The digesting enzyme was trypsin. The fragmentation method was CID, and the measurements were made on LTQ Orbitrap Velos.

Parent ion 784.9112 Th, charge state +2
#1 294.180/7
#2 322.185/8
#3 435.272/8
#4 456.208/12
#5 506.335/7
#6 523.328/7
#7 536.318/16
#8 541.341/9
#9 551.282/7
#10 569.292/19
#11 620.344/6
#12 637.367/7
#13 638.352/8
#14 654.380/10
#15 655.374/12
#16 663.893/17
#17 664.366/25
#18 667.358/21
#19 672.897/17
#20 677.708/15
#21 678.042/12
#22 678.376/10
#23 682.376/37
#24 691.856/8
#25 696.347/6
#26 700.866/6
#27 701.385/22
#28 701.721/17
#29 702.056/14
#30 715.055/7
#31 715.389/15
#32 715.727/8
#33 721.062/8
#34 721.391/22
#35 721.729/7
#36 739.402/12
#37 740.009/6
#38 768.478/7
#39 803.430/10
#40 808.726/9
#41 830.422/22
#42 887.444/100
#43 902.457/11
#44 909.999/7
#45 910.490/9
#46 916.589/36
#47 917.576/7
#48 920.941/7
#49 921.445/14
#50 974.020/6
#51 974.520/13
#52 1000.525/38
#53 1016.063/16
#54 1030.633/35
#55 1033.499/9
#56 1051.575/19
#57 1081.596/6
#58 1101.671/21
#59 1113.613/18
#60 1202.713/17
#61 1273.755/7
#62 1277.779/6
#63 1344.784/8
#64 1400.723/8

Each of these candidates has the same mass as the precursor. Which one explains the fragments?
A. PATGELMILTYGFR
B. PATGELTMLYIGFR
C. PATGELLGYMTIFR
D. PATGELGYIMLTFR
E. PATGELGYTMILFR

C

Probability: 99%
Assigned peaks:
y2: 322.19
y3: 435.27
b5: 456.21
y4: 536.32
b6-18: 551.28
b6: 569.29
a7: 654.38
b7-18: 664.37
y5: 667.36
b7: 682.38
y12-18(2+): 691.86
y12(2+): 700.87
b8-18: 721.39
b8: 739.40
y6: 830.42
y7: 887.44
b9: 902.46
y8: 1000.53
b10: 1033.50
y9: 1113.61
y12: 1400.72